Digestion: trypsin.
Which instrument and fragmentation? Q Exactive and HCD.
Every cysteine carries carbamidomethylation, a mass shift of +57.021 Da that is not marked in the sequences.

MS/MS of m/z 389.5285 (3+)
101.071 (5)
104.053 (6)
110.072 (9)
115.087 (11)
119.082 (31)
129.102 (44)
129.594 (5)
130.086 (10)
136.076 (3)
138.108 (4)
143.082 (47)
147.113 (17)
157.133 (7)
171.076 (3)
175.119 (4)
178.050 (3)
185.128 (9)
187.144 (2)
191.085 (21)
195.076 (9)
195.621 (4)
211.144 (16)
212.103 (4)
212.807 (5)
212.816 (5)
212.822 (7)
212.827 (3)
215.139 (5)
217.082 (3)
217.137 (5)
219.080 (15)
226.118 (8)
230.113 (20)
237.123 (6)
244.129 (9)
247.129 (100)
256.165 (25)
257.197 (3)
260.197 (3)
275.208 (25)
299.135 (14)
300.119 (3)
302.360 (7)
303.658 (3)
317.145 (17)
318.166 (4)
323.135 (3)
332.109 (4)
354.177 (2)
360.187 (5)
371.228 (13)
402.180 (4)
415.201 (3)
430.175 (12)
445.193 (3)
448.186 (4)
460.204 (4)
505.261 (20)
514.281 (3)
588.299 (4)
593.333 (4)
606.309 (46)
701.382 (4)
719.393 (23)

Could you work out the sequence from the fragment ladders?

The precursor at m/z 389.5285, charge 3+, has a neutral mass of 1165.564 Da.

y ladder, read from the C-terminal end, beginning with water plus a proton (19.018):
y1 147.113: +128.095 = K
y2 275.208: +128.095 = K
y4 505.261: +230.053 = maybe D + D
y5 606.309: +101.048 = T
y6 719.393: +113.084 = L/I
Step from the last y ion to MH+: 447.18 = a gap, left open

The b ladder begins at 1.007 (a proton) and is read from the N-terminus:
b2 230.113: +229.106 = possibly Q + T (order not shown)
b3 317.145: +87.032 = S
b4 448.186: +131.041 = M

Reading, N- to C-terminus: [229.106]SMLT[230.053]KK (unresolved stretches are given as masses). Leu and Ile weigh the same, so both are written L.

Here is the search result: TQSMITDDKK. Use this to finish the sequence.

TQ weighs 229.106, for the gap of 229.106.
DD weighs 230.054, for the gap of 230.053.
Peptide mass: 1165.565 Da (calculated).

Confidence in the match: near certain
Fragment ions: immonium Q = 101.071, immonium M = 104.053, y(1)-H2O+ = 129.102, y(2)-NH3++ = 129.594, y(1)-NH3+ = 130.086, y(2)++ = 138.108, y(1)+ = 147.113, y(3)++ = 195.621, b(2)-H2O+ = 212.103, b(2)+ = 230.113, y(4)-H2O++ = 244.129, y(2)-H2O+ = 257.197, y(2)+ = 275.208, b(3)-H2O+ = 299.135, b(3)-NH3+ = 300.119, y(5)++ = 303.658, b(3)+ = 317.145, internal TDD = 332.109, b(4)-H2O+ = 430.175, internal ITDD = 445.193, b(4)+ = 448.186, internal TDDK = 460.204, y(4)+ = 505.261, y(5)-H2O+ = 588.299, y(5)+ = 606.309, y(6)-H2O+ = 701.382, y(6)+ = 719.393